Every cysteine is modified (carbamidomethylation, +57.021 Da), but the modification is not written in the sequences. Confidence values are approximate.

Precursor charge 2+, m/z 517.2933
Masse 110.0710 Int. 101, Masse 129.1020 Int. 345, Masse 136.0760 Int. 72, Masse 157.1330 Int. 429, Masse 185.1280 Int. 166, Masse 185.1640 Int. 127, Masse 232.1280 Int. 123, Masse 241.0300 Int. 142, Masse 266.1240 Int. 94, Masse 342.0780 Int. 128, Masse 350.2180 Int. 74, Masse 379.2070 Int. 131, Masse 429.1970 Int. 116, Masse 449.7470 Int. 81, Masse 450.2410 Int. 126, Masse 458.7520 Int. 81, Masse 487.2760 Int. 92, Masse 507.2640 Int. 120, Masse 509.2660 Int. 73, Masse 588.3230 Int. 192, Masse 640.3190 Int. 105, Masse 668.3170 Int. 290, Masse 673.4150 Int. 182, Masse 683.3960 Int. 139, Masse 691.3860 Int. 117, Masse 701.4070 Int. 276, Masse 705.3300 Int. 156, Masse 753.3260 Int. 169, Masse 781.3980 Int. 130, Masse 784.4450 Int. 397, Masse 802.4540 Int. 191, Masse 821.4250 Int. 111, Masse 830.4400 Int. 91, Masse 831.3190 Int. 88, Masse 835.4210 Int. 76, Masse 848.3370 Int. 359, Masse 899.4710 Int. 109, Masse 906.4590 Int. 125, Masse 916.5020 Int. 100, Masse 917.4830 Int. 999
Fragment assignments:
232.13  y_2 +NV
821.43  y_7
350.22  b_3 +VLH
487.28  b_4 +H
588.32  b_5 +T
701.41  b_6 +L
802.45  b_7 +T
916.50  b_8 +N
458.75  b_8++
917.48  y_8-NH3
683.40  b_6-H2O
784.45  b_7-H2O
899.47  b_8-NH3
449.75  b_8-H2O++
450.24  b_8-NH3++
185.16  a_2
673.42  a_6
110.07  Imm-H
Sequence: VLHHTLTNV
ID confidence: 0.99
Other candidates: none
Modified residues: none
Theoretical neutral mass: 1032.5716 Da
Mass error: +0.4 ppm
Cleavages seen: 7 of 8
From protein: eIF-2-alpha kinase GCN2 (EIF2AK4, Q9P2K8)
Protein positions: 1014-1022
Observed mass: 1032.572 Da
Residues the ladder does not order: V1-L2

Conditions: The sample: organism: Homo sapiens infected with Mycobacterium bovis BCG; strain: THP-1; material: macrophage-like cells (PMA-differentiated); treatment: infection with BCG-GFP; extract: HLA class I-bound peptides (W6/32 immunoprecipitation); fraction: pooled even HPLC fractions. Protease digestion: not performed. Instrument | Orbitrap Fusion Lumos.